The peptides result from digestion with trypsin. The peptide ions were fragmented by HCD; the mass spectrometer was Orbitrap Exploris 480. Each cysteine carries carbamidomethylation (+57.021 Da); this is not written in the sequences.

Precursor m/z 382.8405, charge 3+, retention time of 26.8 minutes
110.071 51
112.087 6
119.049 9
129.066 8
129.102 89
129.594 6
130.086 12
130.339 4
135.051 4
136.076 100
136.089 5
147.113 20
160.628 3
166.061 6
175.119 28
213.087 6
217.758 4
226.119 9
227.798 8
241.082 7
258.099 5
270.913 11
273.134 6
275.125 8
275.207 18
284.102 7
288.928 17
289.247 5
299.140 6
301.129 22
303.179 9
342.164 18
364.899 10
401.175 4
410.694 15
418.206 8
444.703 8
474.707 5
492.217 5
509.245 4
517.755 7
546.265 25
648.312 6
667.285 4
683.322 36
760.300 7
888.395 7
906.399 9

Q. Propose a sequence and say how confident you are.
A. YYHHQQDR
Confidence in the match: 99%

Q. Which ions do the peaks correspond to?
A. 110.071 (immonium H) | 112.087 (immonium R-NH3) | 136.076 (immonium Y) | 175.119 (y1) | 275.125 (internal-HH) | 299.140 (a2) | 301.129 (b4++) | 342.164 (y5++) | 401.175 (y3-NH3) | 410.694 (y6++) | 418.206 (y3) | 492.217 (y7++) | 546.265 (y4) | 683.322 (y5)

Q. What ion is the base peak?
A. That peak, m/z 136.076, is immonium Y: the immonium ion of tyrosine.

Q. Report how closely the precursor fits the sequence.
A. The m/z should be 382.8407 in theory, so the error is -0.5 ppm.

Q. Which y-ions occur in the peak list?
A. y1, y3, y4, y5, y6 and y7.

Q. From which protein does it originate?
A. Heterogeneous nuclear ribonucleoprotein U-like protein 2 (Hnrnpul2, Q00PI9), residues 724 to 731.